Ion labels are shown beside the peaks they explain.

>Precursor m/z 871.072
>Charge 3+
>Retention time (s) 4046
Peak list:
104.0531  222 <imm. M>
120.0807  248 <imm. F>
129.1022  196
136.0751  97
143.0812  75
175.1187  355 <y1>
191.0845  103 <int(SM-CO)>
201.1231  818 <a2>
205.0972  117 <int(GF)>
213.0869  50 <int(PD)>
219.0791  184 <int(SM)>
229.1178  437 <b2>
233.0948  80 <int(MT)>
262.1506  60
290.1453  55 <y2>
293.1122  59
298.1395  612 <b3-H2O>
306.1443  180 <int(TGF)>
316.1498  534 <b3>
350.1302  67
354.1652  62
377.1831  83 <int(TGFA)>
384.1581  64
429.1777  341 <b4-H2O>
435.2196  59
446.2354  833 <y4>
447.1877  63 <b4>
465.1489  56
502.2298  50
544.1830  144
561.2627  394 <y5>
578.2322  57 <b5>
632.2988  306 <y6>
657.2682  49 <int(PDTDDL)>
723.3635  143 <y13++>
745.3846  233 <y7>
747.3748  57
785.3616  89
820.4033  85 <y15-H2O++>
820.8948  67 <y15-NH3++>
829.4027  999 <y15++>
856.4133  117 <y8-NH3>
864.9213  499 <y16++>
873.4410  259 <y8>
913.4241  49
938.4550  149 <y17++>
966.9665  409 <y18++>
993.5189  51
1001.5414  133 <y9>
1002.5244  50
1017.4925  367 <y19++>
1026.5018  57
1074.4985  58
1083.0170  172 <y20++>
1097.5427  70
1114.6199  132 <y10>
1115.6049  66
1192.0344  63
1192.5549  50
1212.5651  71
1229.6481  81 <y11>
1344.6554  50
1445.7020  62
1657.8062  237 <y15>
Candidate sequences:
  DISMMTGFAPDTDDLKQLAN[+0.9840]GVDR (prob. 99%)
Mods: deamidation on N20
Elemental formula: C109H175N29O41S2
Calculated monoisotopic mass: 2610.1942 Da

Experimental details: The sample comes from Homo sapiens. Fragmented using HCD.